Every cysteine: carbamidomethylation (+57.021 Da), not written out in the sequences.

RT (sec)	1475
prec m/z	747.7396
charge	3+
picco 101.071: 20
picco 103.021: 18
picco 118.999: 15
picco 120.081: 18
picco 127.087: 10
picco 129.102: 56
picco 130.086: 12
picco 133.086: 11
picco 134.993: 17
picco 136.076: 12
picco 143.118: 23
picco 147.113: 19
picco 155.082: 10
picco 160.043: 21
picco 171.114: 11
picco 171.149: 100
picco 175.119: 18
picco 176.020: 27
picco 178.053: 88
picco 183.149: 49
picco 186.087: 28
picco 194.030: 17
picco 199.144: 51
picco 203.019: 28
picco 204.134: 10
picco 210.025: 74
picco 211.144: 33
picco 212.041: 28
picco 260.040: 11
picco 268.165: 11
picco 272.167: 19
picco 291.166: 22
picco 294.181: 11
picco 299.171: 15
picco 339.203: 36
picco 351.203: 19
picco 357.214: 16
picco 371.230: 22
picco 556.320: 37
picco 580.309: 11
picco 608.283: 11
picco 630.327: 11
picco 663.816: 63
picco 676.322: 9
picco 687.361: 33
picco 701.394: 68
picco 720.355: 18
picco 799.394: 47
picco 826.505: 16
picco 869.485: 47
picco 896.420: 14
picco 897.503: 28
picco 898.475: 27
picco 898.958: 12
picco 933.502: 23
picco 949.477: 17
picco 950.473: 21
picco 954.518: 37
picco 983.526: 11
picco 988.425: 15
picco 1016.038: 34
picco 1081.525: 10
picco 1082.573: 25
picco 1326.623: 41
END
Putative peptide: LPPPRLPPMCVNPAPGGTITR (probable)
Calculated monoisotopic mass: 2240.1922 Da
Error: +2.1 ppm
Share of listed intensity explained: 17%
Bonds covered: 6 of 20
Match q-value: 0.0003
Marked peaks:
m/z 701.39: y(7)
m/z 183.15: a(2)
m/z 869.49: y(9)
m/z 1016.04: y(19)^2+
m/z 211.14: b(2)
m/z 351.20: y(7)^2+
m/z 175.12: y(1)
m/z 983.53: y(10)
m/z 580.31: b(10)^2+

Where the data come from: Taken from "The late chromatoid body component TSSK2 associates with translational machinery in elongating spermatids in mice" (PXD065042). Sampled organism(s): Mus musculus. Sample details: strain: C57BL/6; material: testis lysate; treatment: anti-TSSK2 immunoprecipitation; extract: co-immunoprecipitation on Protein G beads. Proteolysis was carried out with trypsin. Fragment spectra were generated by HCD and measured on Q Exactive HF.